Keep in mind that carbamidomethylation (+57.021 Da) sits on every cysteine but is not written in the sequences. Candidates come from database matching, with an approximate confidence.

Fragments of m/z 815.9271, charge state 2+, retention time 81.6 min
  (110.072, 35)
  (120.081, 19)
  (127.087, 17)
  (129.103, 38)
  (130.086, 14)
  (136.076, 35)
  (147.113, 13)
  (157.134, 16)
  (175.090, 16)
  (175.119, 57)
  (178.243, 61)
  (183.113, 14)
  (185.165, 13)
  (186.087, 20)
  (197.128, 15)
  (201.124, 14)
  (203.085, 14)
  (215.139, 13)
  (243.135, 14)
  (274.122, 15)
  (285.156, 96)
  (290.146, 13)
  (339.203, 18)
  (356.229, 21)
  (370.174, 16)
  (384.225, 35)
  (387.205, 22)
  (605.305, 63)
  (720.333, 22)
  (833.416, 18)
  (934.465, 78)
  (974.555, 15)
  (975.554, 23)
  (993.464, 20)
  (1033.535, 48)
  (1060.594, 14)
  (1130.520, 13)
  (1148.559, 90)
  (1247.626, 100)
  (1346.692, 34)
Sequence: VGQVVDVTIDAFPDR, near certain, 99%
Calculated mass: 1629.8362 Da | Precursor mass error: +2.1 ppm | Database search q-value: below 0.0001 | Precursor neutral mass: 1629.840 Da | Order not shown by the fragments: V1-Q3, A11-P13
Peak identities:
120.08	immonium F
129.10	a2
175.12	y1
183.11	VT-18 internal
186.09	GQ internal
197.13	TI-18 internal
201.12	VT internal
215.14	TI internal
285.16	b3
290.15	y2
356.23	a4
370.17	y3-17
384.23	b4
605.31	y5
720.33	y6
833.42	y7
934.47	y8
1033.54	y9
1148.56	y10
1247.63	y11
1346.69	y12

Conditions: Source organism: Moorella thermoacetica ATCC 39073. Experimental condition: strain: ATCC 39073. Enzyme used for proteolysis: trypsin. The instrument was Orbitrap Fusion Lumos, and the fragmentation method was HCD.